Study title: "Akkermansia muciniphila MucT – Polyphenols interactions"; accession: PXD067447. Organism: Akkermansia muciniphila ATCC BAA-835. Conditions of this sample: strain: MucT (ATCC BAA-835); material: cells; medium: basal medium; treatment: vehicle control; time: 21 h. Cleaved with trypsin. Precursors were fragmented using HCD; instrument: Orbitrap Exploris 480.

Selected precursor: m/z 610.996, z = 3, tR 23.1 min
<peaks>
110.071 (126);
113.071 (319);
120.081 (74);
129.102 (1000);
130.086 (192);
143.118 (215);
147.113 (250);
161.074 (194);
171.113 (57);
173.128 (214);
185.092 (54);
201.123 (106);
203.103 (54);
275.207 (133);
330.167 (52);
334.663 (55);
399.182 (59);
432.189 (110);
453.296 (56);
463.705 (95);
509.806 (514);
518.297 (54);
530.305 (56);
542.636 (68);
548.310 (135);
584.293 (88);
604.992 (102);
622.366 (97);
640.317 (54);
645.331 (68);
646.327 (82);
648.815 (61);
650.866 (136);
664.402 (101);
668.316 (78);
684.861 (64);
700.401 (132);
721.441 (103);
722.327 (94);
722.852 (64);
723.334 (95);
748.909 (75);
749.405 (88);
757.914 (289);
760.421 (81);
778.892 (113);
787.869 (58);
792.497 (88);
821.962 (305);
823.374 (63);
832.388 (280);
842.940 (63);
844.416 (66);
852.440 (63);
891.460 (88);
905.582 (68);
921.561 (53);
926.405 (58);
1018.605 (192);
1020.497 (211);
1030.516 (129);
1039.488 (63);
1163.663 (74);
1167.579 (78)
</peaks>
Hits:
1. GMKDVHEELKEFIKK (high)
PTMs: none | Elemental formula: C82H135N21O24S | Monoisotopic mass: 1829.9710 Da | Backbone bonds with an ion: 12 of 14 | Precursor neutral mass: 1829.966 Da | Order taken from the database: G1-M2, F12-I13
Interpreted peaks:
- 147.113: y1
- 275.207: y2
- 664.402: y5
- 792.497: y6
- 905.582: y7
- 453.296: y7 2+
- 1163.663: y9
- 650.866: y10 2+
- 700.401: y11 2+
- 757.914: y12 2+
- 821.962: y13 2+
- 548.310: y13 3+
- 432.189: b4
- 668.316: b6
- 334.663: b6 2+
- 399.182: b7 2+
- 926.405: b8
- 463.705: b8 2+
- 1039.488: b9
- 1167.579: b10
- 584.293: b10 2+
- 648.815: b11 2+
- 778.892: b13 2+
- 842.940: b14 2+
- 129.102: y1-H2O
- 130.086: y1-NH3
- 748.909: y12-H2O 2+
- 749.405: y12-NH3 2+
- 161.074: a2
- 604.992: prec-H2O 3+
- 518.297: internal-LKEF
- 110.071: Imm-H
- 120.081: Imm-F